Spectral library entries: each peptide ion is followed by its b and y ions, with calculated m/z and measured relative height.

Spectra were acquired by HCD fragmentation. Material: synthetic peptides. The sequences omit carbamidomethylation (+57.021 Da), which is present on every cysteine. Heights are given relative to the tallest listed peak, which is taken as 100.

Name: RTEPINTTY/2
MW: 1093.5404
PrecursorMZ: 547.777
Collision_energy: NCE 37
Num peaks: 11
182.081 55 y1
242.629 2 b4 2+
258.156 6 b2
283.129 24 y2
387.199 59 b3
406.717 3 b7 2+
484.251 42 b4
597.336 100 b5
711.378 85 b6
812.426 19 b7
913.474 11 b8

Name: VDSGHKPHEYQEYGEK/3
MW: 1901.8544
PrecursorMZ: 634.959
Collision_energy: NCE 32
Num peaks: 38
147.113 49 y1
167.092 4 y3 2+
215.103 65 b2
276.155 8 y2
302.135 7 b3
333.177 33 y3
359.156 2 b4
377.174 2 y6 2+
429.714 22 b8 2+
458.706 2 y7 2+
494.236 21 b9 2+
496.240 54 y4
523.227 4 y8 2+
575.767 13 b10 2+
591.757 22 y9 2+
624.310 14 b6
625.283 29 y5
639.797 13 b11 2+
640.283 43 y10 2+
704.318 59 b12 2+
704.331 59 y11 2+
721.363 2 b7
753.341 24 y6
772.860 25 y12 2+
785.850 8 b13 2+
801.371 23 y13 2+
814.360 14 b14 2+
844.887 100 y14 2+
858.422 5 b8
878.882 13 b15 2+
902.400 100 y15 2+
916.405 48 y7
987.464 4 b9
1045.447 34 y8
1182.506 12 y9
1279.559 89 y10
1407.629 7 b12
1407.654 7 y11

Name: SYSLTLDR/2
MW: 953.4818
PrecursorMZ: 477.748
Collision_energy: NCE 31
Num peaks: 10
175.119 17 y1
251.103 20 b2
290.146 3 y2
338.135 7 b3
403.230 8 y3
451.219 1 b4
504.278 32 y4
617.362 18 y5
704.394 100 y6
867.457 1 y7

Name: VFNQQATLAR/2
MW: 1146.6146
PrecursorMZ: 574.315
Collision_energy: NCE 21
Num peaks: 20
175.119 13 y1
246.156 21 y2
247.144 55 b2
359.240 16 y3
361.187 19 b3
394.225 5 y7 2+
451.246 100 y8 2+
460.288 30 y4
489.246 18 b4
524.780 53 y9 2+
531.325 54 y5
617.304 17 b5
659.383 49 y6
688.341 8 b6
787.442 32 y7
789.389 3 b7
901.485 80 y8
902.473 24 b8
973.510 3 b9
1048.553 6 y9

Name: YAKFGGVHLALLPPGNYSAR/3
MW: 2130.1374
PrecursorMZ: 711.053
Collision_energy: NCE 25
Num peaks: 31
175.119 1 y1
235.108 5 b2
333.188 2 y3
363.203 1 b3
382.688 1 y7 2+
430.724 6 b8 2+
431.214 60 y8 2+
487.266 8 b9 2+
487.756 4 y9 2+
510.271 1 b4
522.785 25 b10 2+
579.327 45 b11 2+
624.314 1 b6
635.869 68 b12 2+
636.359 41 y12 2+
667.316 2 y6
684.395 3 b13 2+
723.382 1 b7
764.369 12 y7
811.444 1 y16 2+
860.441 2 b8
861.421 100 y8
884.978 3 y17 2+
949.026 1 y18 2+
974.505 10 y9
1044.562 2 b10
1087.589 5 y10
1157.647 4 b11
1158.627 5 y11
1270.731 16 b12
1271.711 14 y12

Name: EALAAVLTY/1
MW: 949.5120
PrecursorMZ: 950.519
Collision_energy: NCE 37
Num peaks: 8
182.081 14 y1
201.087 100 b2
283.129 30 y2
314.171 90 b3
385.208 90 b4
396.213 3 y3
456.245 78 b5
555.314 15 b6

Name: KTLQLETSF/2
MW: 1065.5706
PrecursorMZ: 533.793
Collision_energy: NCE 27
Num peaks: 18
166.086 100 y1
230.150 3 b2
253.118 68 y2
292.692 1 b5 2+
343.234 6 b3
354.166 16 y3
357.213 4 b6 2+
407.737 4 b7 2+
451.253 1 b8 2+
471.293 11 b4
483.209 6 y4
584.377 24 b5
596.293 6 y5
713.419 37 b6
724.351 2 y6
814.467 43 b7
837.435 1 y7
901.499 53 b8

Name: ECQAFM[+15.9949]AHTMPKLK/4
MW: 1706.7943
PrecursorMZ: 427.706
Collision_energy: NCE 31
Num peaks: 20
147.113 71 y1
243.176 14 y4 2+
260.197 42 y2
290.081 12 b2
358.193 5 y9 3+
388.292 8 y3
407.216 35 y10 3+
418.139 6 b3
427.749 92 y7 2+
430.895 8 y11 3+
463.268 45 y8 2+
485.345 99 y4
489.176 11 b4
536.786 100 y9 2+
610.320 77 y10 2+
616.385 19 y5
645.839 10 y11 2+
717.433 33 y6
854.492 9 y7
925.529 8 y8

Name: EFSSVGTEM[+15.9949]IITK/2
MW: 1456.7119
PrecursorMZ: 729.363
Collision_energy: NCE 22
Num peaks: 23
147.113 4 y1
248.160 12 y2
277.118 10 b2
361.245 7 y3
364.150 4 b3
451.182 4 b4
474.329 1 y4
547.792 3 y10 2+
550.251 9 b5
591.308 7 y11 2+
607.272 1 b6
621.364 3 y5
664.842 3 y12 2+
708.320 2 b7
750.407 8 y6
851.454 12 y7
908.476 100 y8
1007.544 15 y9
1094.576 13 y10
1097.482 1 b10
1181.608 21 y11
1210.566 3 b11
1311.614 1 b12